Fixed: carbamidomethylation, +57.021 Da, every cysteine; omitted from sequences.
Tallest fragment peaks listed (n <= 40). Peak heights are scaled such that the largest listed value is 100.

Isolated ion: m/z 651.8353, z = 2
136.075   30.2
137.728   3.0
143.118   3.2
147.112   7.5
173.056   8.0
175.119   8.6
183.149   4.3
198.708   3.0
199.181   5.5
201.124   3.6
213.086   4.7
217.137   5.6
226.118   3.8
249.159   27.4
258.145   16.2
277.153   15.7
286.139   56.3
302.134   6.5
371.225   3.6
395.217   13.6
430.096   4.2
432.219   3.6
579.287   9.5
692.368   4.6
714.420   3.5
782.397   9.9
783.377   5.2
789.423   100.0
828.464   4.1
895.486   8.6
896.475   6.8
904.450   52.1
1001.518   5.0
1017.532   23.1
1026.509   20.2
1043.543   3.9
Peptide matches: {"DGLIDPIFQER": "99%"}
Molecular formula: C58H91N15O19
Calculated mass: 1301.6616 Da
Error: -4.2 ppm
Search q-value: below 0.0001
Organism: Cricetulus griseus
Neutral mass: 1301.656 Da
Fragment ions: y1 175.119; y3 432.219; y4 579.287; y5 692.368; y6 789.423; y6++ 395.217; y7 904.450; y8 1017.532; b2 173.056; b3 286.139; a3 258.145; internal DP 213.086

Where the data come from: The biological source of the sample is Cricetulus griseus. The sample: strain: CHO-K1 (monoclonal antibody producing); material: cells; medium: SFM-II; treatment: 37 °C (no shift). Digestion: trypsin. Data were collected with HCD fragmentation on Orbitrap Eclipse.